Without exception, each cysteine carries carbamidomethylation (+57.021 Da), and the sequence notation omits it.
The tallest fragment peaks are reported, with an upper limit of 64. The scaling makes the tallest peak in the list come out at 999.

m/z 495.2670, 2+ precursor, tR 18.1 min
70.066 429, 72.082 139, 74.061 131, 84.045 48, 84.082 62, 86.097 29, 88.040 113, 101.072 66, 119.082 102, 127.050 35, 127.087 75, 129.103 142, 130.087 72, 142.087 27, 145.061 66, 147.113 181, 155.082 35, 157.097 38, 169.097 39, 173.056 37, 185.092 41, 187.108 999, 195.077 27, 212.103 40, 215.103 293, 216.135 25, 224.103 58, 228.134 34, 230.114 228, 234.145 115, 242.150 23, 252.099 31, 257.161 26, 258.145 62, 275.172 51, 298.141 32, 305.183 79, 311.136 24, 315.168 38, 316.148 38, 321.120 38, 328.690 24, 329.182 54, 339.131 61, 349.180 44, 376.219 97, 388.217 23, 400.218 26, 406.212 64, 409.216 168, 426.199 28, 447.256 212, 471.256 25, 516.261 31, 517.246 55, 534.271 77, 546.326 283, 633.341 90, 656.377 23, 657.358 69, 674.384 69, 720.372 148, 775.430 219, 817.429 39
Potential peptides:
1) DVTQVAAASK, probability 0.99
Mass error: +0.5 ppm
Matched intensity: 65%
Cleavages seen: 8 of 9
Protein: 3-mercaptopyruvate sulfurtransferase (Pden_0631, A1AZP9)
Protein positions: 159-168
Protein's organism: Paracoccus denitrificans
Ions assigned:
a2: 187.108
b2: 215.103
y6: 546.326
TQ internal: 230.114
y8: 775.430
y5: 447.256
y1: 147.113
y1-H2O: 129.103
immonium V: 72.082
immonium T: 74.061
y2: 234.145
a1: 88.040
y4: 376.219
y3: 305.183
y1-NH3: 130.087
y7-NH3: 657.358
y7: 674.384
immonium Q: 101.072
immonium K-NH3: 84.082
y7-NH3^2: 329.182
immonium Q-NH3: 84.045
TQ-H2O internal: 212.103
b3: 316.148
QV internal: 228.134
b3-H2O: 298.141
b4-H2O: 426.199
TQVA internal: 400.218
y2-H2O: 216.135
y7-H2O^2: 328.690
VAA internal: 242.150
y7-H2O: 656.377
y8^2: 388.217
Apparently also in the isolation window: DGPSVQMQK [z=2] - b2 173.056, y2 275.172, y3 406.212, y4 534.271, y5 633.341, y6 720.372, y7 817.429

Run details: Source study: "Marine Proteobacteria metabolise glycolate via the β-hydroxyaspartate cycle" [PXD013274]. The sample derives from Paracoccus denitrificans PD1222. Recorded for this sample: strain: PD1222; material: cells; time: mid-exponential phase; extract: SDS lysate, tryptic peptides (SP3). Protein cleavage by trypsin. The experiment used Q Exactive as its mass spectrometer.